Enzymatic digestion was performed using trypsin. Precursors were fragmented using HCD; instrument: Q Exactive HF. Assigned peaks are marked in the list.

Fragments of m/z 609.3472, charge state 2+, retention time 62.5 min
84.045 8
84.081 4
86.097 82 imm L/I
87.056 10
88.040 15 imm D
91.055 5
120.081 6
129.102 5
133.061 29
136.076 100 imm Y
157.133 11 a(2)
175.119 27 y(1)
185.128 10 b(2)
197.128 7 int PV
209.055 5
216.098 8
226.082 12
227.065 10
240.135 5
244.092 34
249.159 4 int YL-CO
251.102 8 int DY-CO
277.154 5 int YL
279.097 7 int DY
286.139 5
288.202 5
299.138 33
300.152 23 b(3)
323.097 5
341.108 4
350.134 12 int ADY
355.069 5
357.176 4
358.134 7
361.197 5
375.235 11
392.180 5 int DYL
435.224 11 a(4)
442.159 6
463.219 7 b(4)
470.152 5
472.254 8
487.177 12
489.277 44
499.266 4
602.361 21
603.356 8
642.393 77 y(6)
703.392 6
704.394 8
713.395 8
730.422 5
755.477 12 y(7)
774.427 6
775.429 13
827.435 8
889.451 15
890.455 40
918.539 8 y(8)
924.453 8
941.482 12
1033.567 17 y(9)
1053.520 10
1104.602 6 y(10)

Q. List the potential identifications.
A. IADYLPVVATR (prob. 99%)
Another precursor seems to contribute: YYDATQLWR (2+, m/z 608.29): y(2) 361.20, b(3) 442.16, y(5) 703.39, y(6) 774.43, y(7) 889.45